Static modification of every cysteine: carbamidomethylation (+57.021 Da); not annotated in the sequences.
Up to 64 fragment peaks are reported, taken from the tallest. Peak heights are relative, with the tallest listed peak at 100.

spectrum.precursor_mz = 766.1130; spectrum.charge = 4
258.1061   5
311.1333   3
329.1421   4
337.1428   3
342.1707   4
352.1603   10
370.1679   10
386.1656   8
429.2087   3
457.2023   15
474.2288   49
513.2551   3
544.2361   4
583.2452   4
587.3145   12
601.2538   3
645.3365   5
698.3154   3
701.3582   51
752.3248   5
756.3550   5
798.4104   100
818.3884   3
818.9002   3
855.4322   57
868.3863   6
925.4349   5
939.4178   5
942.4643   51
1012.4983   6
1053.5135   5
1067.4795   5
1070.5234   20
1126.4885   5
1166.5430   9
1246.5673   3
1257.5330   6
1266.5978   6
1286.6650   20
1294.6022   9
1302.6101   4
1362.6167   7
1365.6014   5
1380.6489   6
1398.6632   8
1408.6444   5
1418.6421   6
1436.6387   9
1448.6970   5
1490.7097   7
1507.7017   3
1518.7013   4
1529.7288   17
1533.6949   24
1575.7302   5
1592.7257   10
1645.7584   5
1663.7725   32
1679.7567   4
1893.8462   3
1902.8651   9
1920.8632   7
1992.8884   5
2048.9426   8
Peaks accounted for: 258.11 is GEA internal | 352.16 is b5-H2O | 370.17 is b5 | 386.17 is P(ox)GSAG internal | 429.21 is NKGE internal | 457.20 is y4-NH3 | 474.23 is y4 | 587.31 is y5 | 701.36 is y7 | 752.32 is b9 | 798.41 is y8 | 855.43 is y9 | 925.43 is y10-NH3 | 942.46 is y10 | 1070.52 is y12 | 1294.60 is b32^2+ | 1365.60 is b16 | 1380.65 is y16-H2O | 1398.66 is y16 | 1408.64 is a17 | 1418.64 is b17-H2O | 1436.64 is b17 | 1592.73 is b19 | 1645.76 is b20-H2O | 1663.77 is b20 | 1902.87 is b23-H2O | 1920.86 is b23 | 2048.94 is b25
Peptide: GPSGAP(ox)GPDGNKGEAGAVGAP(ox)GSAGASGPGGLP(ox)GER
How sure: long shot, 35%

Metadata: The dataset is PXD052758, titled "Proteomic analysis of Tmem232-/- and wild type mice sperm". Species of origin: Mus musculus. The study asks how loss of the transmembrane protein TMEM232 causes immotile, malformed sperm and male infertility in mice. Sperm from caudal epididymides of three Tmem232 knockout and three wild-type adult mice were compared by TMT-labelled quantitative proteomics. The sample: material: sperm from caudal epididymis; time: 8 weeks old; multiplexed genotypes: Tmem232 knockout and wild type. enzyme=trypsin. MS used: timsTOF Pro. Peaks come from MaxQuant's processed lists, in which most multiply charged fragments are given as 1+.